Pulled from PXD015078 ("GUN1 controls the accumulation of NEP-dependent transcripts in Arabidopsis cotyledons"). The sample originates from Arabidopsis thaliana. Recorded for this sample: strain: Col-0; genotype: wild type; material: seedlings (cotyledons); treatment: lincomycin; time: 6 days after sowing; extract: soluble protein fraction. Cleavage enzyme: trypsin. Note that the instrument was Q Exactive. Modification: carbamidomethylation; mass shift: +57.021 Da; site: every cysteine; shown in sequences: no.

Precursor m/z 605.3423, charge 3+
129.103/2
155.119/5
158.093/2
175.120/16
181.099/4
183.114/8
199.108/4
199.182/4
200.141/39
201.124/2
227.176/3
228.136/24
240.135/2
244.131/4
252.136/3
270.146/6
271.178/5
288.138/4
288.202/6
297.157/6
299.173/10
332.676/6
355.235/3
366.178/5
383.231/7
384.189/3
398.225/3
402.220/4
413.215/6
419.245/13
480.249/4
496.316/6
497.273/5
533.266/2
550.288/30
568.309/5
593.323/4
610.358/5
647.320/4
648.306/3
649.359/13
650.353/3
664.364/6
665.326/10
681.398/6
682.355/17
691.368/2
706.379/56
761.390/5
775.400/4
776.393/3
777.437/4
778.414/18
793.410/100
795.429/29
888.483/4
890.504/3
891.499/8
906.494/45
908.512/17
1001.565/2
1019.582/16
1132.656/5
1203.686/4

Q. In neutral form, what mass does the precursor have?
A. 1813.005 Da, found by subtracting 1.00728 from the m/z and multiplying the difference by 3.

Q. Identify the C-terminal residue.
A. That is arginine (R).

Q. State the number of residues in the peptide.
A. 17 residues in total.

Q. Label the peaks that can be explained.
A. [(793.41, "y7"), (706.38, "y6"), (906.49, "y8"), (200.14, "a2"), (550.29, "y4"), (795.43, "b8"), (228.14, "b2"), (778.41, "b8-NH3"), (682.36, "b7"), (908.51, "b9"), (1019.58, "y9"), (175.12, "y1"), (419.25, "y3"), (649.36, "y5"), (299.17, "b3"), (665.33, "b7-NH3"), (891.50, "b9-NH3"), (183.11, "internal LS-H2O"), (383.23, "internal PTAL"), (270.15, "internal PTA"), (496.32, "internal PTALL"), (413.22, "b4"), (288.20, "y2"), (1132.66, "y10"), (271.18, "a3"), (1203.69, "y11"), (402.22, "y3-NH3"), (199.18, "internal LL-CO"), (199.11, "internal PT"), (288.14, "internal GVM"), (181.10, "internal PT-H2O"), (777.44, "b8-H2O"), (244.13, "internal SGV"), (888.48, "y8-H2O"), (775.40, "y7-H2O"), (227.18, "internal LL"), (890.50, "b9-H2O"), (252.14, "internal PTA-H2O"), (776.39, "y7-NH3"), (384.19, "internal ANPT"), (533.27, "y4-NH3"), (201.12, "internal LS"), (1001.57, "y9-H2O"), (158.09, "y1-NH3")]

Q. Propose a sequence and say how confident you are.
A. NLANPTALLLSGVMMLR
Assignment confidence: 99%

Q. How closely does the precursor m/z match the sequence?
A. m/z calculated: 605.3391. Resulting error: +5.3 ppm.

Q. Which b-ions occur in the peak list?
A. b2, b3, b4, b7, b8 and b9.

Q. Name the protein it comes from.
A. Isocitrate dehydrogenase [NAD] catalytic subunit 5, mitochondrial (IDH5, Q945K7), residues 312 to 328; number of other genes with the same peptide: 3.

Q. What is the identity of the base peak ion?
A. mz=793.410; ion=y7; description=the last 7 residues (SGVMMLR), charge 1+